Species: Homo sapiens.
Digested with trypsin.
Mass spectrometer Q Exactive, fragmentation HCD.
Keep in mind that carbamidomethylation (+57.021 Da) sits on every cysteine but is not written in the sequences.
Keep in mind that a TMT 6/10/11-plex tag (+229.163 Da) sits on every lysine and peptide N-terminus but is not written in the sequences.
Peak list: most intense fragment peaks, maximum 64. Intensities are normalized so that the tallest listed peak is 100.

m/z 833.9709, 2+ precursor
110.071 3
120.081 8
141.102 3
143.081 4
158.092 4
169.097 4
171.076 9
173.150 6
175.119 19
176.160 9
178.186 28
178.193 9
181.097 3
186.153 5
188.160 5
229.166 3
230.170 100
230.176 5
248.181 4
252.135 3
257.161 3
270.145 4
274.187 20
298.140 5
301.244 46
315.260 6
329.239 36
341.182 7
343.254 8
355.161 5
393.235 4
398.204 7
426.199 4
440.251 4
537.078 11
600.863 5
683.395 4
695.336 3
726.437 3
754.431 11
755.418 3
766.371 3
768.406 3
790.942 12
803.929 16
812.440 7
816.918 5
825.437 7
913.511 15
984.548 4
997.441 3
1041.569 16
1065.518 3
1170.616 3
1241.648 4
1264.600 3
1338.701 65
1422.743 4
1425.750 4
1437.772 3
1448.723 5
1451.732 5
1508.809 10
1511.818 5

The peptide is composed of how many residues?
15 residues long.

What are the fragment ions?
y1 (175.12), y2 (274.19), y9 (913.51), y10 (984.55), y11 (1041.57), y12 (1170.62), y13 (1241.65), y14 (1338.70), b1 (329.24), b5 (683.40), b6 (754.43), y1-17 (158.09), y2-17 (257.16), a1 (301.24), a6 (726.44), int. APT-18 (252.14), int. APT (270.15), int. PAE (298.14), int. APTA (341.18), int. PAEG (355.16), int. PAEGA (426.20), int. PTAAV (440.25), intact tag (230.17)

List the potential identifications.
VPAEGAPTAAVAEVR (0.99)

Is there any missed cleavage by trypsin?
None present.

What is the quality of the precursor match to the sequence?
Against the calculated m/z of 833.9699, the error is +1.2 ppm.